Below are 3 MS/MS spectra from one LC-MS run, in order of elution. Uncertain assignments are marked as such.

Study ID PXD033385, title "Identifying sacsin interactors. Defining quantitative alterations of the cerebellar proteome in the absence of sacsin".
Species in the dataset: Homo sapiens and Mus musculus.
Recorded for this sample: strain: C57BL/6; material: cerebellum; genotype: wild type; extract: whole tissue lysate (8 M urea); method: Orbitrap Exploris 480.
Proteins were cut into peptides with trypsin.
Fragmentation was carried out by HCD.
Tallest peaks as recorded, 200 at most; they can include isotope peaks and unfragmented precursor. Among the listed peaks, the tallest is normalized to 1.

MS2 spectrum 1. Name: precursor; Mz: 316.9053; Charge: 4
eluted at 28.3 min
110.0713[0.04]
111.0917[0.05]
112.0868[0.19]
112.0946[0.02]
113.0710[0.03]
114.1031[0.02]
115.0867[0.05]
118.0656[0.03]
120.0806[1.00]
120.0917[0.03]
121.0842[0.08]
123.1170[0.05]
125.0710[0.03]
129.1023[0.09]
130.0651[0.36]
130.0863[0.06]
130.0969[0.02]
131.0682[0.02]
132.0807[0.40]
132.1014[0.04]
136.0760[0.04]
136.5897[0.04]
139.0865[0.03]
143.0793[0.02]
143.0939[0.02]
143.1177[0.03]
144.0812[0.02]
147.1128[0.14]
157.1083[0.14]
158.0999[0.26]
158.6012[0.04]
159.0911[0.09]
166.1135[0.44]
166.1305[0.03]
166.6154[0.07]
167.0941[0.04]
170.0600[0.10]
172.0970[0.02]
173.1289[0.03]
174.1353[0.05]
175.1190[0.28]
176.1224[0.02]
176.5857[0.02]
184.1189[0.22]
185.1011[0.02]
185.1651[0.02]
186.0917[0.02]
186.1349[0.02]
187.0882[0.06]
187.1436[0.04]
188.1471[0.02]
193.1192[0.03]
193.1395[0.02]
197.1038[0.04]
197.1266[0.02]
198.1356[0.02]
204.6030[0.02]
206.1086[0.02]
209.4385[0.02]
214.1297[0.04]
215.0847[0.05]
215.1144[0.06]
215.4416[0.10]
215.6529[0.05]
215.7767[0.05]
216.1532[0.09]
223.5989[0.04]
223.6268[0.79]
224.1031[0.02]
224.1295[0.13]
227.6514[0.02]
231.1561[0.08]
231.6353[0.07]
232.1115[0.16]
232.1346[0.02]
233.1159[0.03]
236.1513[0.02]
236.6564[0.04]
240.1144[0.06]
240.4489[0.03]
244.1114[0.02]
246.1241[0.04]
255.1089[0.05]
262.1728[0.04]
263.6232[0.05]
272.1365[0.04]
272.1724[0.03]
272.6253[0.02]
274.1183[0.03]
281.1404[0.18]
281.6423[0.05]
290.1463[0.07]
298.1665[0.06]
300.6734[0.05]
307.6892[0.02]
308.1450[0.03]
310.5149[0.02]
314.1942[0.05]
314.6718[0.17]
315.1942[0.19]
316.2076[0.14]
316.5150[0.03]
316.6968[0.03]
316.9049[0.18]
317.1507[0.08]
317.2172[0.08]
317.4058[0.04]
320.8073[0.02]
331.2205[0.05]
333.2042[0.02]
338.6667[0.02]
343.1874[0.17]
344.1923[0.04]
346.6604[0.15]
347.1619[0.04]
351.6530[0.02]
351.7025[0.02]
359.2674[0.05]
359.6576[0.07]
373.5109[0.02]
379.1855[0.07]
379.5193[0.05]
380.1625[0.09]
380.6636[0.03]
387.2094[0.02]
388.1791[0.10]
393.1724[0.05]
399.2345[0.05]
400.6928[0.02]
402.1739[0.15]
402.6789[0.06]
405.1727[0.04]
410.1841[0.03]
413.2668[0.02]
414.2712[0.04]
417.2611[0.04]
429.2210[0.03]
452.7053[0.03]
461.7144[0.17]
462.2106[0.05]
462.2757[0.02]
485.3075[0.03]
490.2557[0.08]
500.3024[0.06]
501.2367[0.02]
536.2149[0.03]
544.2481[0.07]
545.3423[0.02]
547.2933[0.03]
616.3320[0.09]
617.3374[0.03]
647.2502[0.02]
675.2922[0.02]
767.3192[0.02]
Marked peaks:
175.1190,y1 +R
331.2205,y2 +R
166.1135,y2^2+
223.6268,y3^2+ +D
281.1404,y4^2+ +D
346.6604,y5^2+ +M
388.1791,y6^2+ +T[Dehydrated]
461.7144,y7^2+ +F
308.1450,y7^3+
343.1874,b2 +RW
172.0970,b2^2+
490.2557,b3 +F
410.1841,b6^2+ +T[Dehydrated]MD
157.1083,y1-18
314.1942,y2-17
429.2210,y3-17
215.1144,y3-17^2+
544.2481,y4-17
272.1365,y4-18^2+
272.6253,y4-17^2+
675.2922,y5-17
452.7053,y7-18^2+
315.1942,a2
316.9049,p^4+
187.0882,T[Dehydrated]M-28 internal
215.0847,T[Dehydrated]M internal
112.0868,imm(R-17)
120.0806,imm(F)
159.0911,imm(W)
121.0842,imm(F) isotope
166.6154,y2^2+ isotope
176.1224,y1 isotope
224.1295,y3^2+ isotope
281.6423,y4^2+ isotope
344.1923,b2 isotope
347.1619,y5^2+ isotope
Candidate sequences:
* RWFT[Dehydrated]MDDRR	0.90
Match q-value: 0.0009

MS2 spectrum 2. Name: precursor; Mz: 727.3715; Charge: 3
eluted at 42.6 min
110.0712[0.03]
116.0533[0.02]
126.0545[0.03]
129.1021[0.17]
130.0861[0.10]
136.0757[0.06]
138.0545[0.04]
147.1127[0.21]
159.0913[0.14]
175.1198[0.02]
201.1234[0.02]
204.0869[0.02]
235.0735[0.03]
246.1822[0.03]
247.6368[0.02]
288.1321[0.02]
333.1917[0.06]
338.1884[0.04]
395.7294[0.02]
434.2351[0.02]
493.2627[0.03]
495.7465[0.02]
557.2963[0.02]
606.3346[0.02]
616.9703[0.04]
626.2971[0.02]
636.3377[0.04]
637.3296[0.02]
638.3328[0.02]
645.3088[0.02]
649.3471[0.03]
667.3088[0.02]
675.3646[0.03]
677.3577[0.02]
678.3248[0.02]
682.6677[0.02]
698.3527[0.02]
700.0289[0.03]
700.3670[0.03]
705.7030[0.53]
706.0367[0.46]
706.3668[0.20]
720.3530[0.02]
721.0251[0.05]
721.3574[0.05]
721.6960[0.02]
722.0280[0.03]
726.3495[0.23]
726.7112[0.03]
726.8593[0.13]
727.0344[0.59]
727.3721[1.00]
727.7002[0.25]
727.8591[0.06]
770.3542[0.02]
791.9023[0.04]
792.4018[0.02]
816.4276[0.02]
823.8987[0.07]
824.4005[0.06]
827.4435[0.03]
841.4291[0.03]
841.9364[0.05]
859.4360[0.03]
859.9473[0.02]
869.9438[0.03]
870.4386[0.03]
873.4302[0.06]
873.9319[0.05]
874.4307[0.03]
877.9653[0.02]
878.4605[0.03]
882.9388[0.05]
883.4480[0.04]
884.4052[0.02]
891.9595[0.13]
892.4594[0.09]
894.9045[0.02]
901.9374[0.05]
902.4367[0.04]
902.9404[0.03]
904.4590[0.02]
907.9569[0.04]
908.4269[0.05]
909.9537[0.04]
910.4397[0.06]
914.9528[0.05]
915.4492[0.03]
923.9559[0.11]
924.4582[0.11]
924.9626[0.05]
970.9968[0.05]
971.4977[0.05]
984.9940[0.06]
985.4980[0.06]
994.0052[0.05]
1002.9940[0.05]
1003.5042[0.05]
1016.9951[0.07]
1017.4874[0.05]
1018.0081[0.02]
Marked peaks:
147.1127,y1 +K
333.1917,y2 +W
434.2351,y3 +T
636.3377,y10^2+
235.0735,b2 +SM[Oxidation]
908.4269,b7
823.8987,b13^2+
873.4302,b14^2+ +V
923.9559,b15^2+ +T
1016.9951,b16^2+ +W
129.1021,y1-18
130.0861,y1-17
907.9569,y14-17^2+
914.9528,b15-18^2+
705.7030,p-64^3+
721.0251,p-18^3+
727.0344,p^3+
159.0913,imm(W)
706.0367,p-64^3+ isotope
706.3668,p-64^3+ 2nd isotope
721.3574,p-18^3+ isotope
721.6960,p-18^3+ 2nd isotope
722.0280,p-18^3+ 3rd isotope
727.3721,p^3+ isotope
727.7002,p^3+ 2nd isotope
824.4005,b13^2+ isotope
873.9319,b14^2+ isotope
874.4307,b14^2+ 2nd isotope
915.4492,b15-18^2+ isotope
924.4582,b15^2+ isotope
924.9626,b15^2+ 2nd isotope
Candidate sequences:
* SM[Oxidation]LFQRELRPNEEVTWK as its M+1 isotope	0.80
* anything else	0.20

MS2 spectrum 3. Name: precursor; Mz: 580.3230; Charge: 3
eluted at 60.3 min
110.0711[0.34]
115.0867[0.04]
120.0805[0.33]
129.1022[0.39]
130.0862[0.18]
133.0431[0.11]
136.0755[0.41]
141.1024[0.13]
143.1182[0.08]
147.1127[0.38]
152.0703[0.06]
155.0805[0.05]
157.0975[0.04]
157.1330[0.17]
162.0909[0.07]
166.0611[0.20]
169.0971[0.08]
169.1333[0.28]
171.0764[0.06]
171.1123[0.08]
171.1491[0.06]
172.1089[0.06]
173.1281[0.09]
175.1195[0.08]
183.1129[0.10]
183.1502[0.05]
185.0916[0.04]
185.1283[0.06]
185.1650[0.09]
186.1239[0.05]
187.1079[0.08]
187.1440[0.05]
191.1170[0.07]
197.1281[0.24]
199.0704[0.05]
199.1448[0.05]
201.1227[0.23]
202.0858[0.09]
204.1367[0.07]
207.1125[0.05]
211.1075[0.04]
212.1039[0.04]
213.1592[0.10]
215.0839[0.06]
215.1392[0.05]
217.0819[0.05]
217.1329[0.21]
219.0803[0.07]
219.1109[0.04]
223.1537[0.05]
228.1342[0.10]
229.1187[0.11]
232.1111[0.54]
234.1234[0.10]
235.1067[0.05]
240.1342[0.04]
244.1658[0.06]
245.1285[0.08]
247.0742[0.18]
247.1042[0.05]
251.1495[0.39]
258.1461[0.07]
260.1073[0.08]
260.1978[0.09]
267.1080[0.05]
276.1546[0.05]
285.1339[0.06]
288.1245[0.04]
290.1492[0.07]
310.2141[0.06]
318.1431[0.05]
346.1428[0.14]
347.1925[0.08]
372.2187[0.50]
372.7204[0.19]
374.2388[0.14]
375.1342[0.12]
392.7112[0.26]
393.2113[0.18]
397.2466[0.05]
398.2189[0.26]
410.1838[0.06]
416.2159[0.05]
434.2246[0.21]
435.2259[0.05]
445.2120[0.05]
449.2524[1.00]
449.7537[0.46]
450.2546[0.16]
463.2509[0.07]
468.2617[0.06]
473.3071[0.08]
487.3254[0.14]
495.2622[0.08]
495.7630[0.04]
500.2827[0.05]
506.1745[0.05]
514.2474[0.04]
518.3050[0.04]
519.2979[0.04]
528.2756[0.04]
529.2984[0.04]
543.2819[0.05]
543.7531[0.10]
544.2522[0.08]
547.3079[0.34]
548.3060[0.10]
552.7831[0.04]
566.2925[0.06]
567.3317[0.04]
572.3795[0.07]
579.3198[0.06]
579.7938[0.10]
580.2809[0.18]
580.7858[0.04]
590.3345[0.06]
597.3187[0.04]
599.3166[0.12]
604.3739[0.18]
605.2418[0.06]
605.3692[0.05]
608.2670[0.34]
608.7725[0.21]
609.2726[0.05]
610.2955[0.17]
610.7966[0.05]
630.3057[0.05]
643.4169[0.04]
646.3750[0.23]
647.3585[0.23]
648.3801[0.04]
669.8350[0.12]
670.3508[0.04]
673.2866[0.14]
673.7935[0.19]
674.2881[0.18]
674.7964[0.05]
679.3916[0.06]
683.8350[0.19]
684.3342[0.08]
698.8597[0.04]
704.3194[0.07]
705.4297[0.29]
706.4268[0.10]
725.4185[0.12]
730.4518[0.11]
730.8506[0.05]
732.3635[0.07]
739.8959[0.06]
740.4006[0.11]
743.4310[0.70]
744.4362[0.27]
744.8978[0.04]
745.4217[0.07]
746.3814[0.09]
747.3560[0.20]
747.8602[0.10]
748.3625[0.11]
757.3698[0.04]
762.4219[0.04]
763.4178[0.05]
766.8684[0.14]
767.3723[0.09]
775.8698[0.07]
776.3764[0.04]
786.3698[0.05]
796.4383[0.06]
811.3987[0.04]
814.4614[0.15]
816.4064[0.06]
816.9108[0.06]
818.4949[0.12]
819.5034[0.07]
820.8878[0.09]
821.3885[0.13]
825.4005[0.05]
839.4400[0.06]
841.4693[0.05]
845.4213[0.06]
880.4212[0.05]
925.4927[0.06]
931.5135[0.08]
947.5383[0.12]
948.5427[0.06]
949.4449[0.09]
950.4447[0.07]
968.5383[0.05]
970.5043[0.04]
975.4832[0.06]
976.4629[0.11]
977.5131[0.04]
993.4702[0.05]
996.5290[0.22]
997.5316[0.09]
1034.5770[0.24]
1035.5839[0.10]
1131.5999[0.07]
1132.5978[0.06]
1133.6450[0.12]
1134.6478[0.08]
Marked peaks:
147.1127,y1 +K
276.1546,y2 +E
347.1925,y3 +A
434.2246,y4 +S
547.3079,y5 +I
646.3750,y6 +V
743.4310,y7 +P
372.2187,y7^2+
814.4614,y8 +A
1131.5999,y11 +AT[Dehydrated]Y
251.1495,b2 +IH
398.2189,b3 +F
679.3916,b6 +PLA
762.4219,b7 +T[Dehydrated]
925.4927,b8 +Y
463.2509,b8^2+
996.5290,b9 +A
129.1022,y1-18
130.0862,y1-17
258.1461,y2-18
416.2159,y4-18
529.2984,y5-18
725.4185,y7-18
223.1537,a2
968.5383,a9
310.2141,PVI internal
318.1431,AT[Dehydrated]Y internal
397.2466,PVIS internal
599.3166,PLAT[Dehydrated]YA internal
110.0711,imm(H)
120.0805,imm(F)
136.0755,imm(Y)
372.7204,y7^2+ isotope
435.2259,y4 isotope
548.3060,y5 isotope
744.4362,y7 isotope
997.5316,b9 isotope
1132.5978,y11 isotope
Candidate sequences:
* IHFPLAT[Dehydrated]YAPVISAEK	0.90
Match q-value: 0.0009